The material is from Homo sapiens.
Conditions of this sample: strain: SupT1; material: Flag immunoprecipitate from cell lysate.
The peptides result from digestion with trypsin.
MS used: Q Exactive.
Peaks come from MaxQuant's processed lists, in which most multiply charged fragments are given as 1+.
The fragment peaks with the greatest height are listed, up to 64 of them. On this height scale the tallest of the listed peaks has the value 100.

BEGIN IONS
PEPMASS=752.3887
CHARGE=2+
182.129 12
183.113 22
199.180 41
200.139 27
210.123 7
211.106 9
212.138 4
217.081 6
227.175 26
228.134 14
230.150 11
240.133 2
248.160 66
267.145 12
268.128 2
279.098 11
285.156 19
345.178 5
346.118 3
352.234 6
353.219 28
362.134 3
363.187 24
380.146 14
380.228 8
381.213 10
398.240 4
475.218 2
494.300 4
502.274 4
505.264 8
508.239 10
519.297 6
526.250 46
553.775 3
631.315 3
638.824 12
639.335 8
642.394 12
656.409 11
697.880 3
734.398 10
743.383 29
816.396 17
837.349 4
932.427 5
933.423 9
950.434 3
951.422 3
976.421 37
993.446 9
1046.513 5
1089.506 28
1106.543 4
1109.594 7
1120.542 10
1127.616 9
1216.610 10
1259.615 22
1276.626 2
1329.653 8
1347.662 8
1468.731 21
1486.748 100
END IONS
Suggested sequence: QVGIIC(+57.02)GQESTRR (0.99)
Calculated mass: 1502.7624 Da; Mass error: +0.3 ppm; Share of listed intensity explained: 34%; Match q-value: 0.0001; From protein: TGF-beta-activated kinase 1 and MAP3K7-binding protein 1 (TAB1, Q15750); Protein's organism: Homo sapiens
Ions assigned:
976.421,y8-NH3
743.383,prec-H2O(2+)
1089.506,y9-NH3
200.139,a2
1259.615,y11-NH3
285.156,b3
816.396,y7-NH3
228.134,b2
267.145,b3-H2O
638.824,y11(2+)
381.213,b4-NH3
993.446,y8
211.106,b2-NH3
380.228,b4-H2O
1329.653,b12
210.123,b2-H2O
519.297,y4
502.274,y4-NH3
1106.543,y9
494.300,b5-NH3
398.240,b4
346.118,internal C(+57.02)GQ
631.315,y5-NH3
553.775,y9(2+)
268.128,b3-NH3
1276.626,y11